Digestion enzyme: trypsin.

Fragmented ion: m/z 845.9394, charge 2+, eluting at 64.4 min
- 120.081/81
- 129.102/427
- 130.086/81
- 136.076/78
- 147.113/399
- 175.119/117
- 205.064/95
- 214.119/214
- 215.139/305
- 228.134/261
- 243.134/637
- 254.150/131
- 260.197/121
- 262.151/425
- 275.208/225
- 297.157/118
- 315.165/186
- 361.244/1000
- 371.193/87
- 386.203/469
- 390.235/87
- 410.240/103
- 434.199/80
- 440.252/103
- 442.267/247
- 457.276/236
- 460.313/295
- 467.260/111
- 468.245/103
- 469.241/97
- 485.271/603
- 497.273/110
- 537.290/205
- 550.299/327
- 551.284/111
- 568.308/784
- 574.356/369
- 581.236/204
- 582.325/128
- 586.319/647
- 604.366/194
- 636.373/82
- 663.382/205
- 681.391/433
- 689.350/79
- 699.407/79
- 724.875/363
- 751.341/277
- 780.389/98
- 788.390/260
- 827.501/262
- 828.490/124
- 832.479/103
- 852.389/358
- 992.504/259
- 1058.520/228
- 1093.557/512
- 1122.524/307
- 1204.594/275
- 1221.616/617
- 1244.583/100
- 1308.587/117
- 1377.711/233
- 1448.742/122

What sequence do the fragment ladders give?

The precursor appears at m/z 845.9394 with charge 2+; its neutral mass is 1689.864 Da.

Beginning at water plus a proton (19.018), read the y ions from the C-terminus:
y1 147.113: +128.095 = K
y2 275.208: +128.095 = K
y3 390.235: +115.027 = D
y5 604.366: +214.131 = a gap that could be L/I + T
y7 832.479: +228.113 = a gap that could be D + L/I, or E + V, or M + P
y8 992.504: +160.025 = C(+57.02)
y9 1093.557: +101.053 = T
y10 1221.616: +128.059 = Q
y? 1377.711: +156.095 = a gap that could be R, or G + V
y? 1448.742: +71.031 = A
From the final y ion to the whole peptide (MH+): 242.13 = a gap that could be E + L/I, or K + N

From a start of one proton (1.007), the b ions read from the N-terminal end:
b2 243.134: +242.127 = a gap that could be E + L/I, or K + N
b? 371.193: +128.059 = a gap that could be Q, or A + G

Across the two ladders, b 371.193 to the complement of y 1377.711: 57.03 = G
Across the two ladders, b 371.193 to the complement of y 1221.616: 99.07 = V

Together the steps give <242.127>AGVQTC[Carbamidomethyl]<228.113><214.131>DKK, with each open stretch written as its mass.

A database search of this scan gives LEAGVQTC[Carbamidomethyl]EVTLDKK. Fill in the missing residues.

242.127 Da is LE, whose residues add up to 242.127.
228.113 Da is EV, whose residues add up to 228.111.
214.131 Da is TL, whose residues add up to 214.132.
Peptide mass: 1689.861 Da (calculated).

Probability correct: 99%
Identified fragments: 129.102 (y1-H2O), 130.086 (y1-NH3), 147.113 (y1), 215.139 (a2), 228.134 (internal AGV), 243.134 (b2), 275.208 (y2), 371.193 (b4), 386.203 (internal GVQT), 390.235 (y3), 604.366 (y5), 689.350 (y12++), 724.875 (y13++), 780.389 (y14-H2O++), 832.479 (y7), 992.504 (y8), 1093.557 (y9), 1204.594 (y10-NH3), 1221.616 (y10), 1377.711 (y12), 1448.742 (y13)